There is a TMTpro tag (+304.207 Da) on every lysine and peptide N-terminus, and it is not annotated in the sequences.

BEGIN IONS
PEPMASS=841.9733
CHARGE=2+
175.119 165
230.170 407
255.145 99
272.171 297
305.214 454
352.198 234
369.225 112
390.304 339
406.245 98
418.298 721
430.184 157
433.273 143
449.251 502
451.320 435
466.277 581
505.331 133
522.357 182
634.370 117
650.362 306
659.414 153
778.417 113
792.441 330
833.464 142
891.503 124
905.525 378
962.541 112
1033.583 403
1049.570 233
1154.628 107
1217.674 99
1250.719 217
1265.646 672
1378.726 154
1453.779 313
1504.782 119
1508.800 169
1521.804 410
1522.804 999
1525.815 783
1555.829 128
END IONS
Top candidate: ISESALQPSPPPR - 99%
Elemental formula: C68[13C]7H124N18[15N]2O23 | Explained intensity: 57% | Backbone bonds with an ion: 11 of 12 | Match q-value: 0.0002 | Protein match: Protein Shroom3 (Shroom3, Q9QXN0) | Location: 1476-1488 | Protein's organism: Mus musculus | Neutral mass: 1681.932 Da | Stretches of unproven order: P8-S9
Annotated peaks:
| m/z | ion |
|---|---|
| 418.298 | b1 |
| 1265.646 | y12 |
| 466.277 | y4 |
| 449.251 | y4-NH3 |
| 305.214 | whole tag |
| 1033.583 | b7 |
| 905.525 | b6 |
| 390.304 | a1 |
| 792.441 | b5 |
| 650.362 | y6 |
| 272.171 | y2 |
| 352.198 | y3-NH3 |
| 1049.570 | y10 |
| 175.119 | y1 |
| 833.464 | precursor-NH3(2+) |
| 505.331 | b2 |
| 891.503 | y8 |
| 634.370 | b3 |
| 778.417 | y7 |
| 369.225 | y3 |
| 962.541 | y9 |
| 255.145 | y2-NH3 |
| 1217.674 | b9 |

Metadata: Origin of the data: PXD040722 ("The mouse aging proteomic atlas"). Organism(s): Mus musculus. Conditions of this sample: strain: C57BL/6J; genotype: wild type; mixed in run: ages 6, 15, 24 and 30 months. The proteins had been digested by trypsin. These spectra were measured on Orbitrap Fusion Lumos.